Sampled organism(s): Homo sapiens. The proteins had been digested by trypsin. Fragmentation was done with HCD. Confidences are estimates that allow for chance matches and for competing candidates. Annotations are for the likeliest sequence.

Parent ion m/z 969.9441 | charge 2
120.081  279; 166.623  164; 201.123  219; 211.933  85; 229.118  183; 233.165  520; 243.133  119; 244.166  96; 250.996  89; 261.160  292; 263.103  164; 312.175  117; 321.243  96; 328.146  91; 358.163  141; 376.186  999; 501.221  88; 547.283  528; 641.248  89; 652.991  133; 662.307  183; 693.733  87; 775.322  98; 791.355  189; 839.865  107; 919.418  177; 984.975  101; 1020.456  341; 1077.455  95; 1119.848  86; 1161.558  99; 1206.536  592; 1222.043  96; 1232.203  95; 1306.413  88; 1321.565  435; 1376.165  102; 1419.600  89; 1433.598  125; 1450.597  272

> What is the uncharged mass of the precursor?
Taking the proton mass 1.00728 off the m/z and then multiplying by 2 gives 1937.874 Da.

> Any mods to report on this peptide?
Yes, the peptide carries deamidation on Q5.

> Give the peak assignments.
120.081 (immonium F), 201.123 (int(DL-CO)), 229.118 (int(DL)), 233.165 (a2), 243.133 (int(LQ(+0.98))), 261.160 (b2), 263.103 (int(FD)), 358.163 (int(DLQ(+0.98))), 376.186 (b3), 547.283 (y4), 662.307 (y5), 791.355 (y6), 839.865 (y13²⁺), 919.418 (b7), 1020.456 (b8), 1206.536 (y9), 1321.565 (y10), 1433.598 (y11-NH3), 1450.597 (y11)

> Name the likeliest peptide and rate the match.
1. IFDLQ(+0.98)DWTQEDERDK, 99%

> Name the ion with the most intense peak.
The ion b3 accounts for m/z 376.186: the first 3 residues (IFD), charge 1+.

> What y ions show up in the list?
y4, y5, y6, y9, y10, y11 and y13.

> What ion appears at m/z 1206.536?
m/z 1206.536 is identified as y9, representing the last 9 residues (WTQEDERDK), charge 1+.

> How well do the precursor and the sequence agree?
We calculate m/z 969.9394, so the error is +4.8 ppm.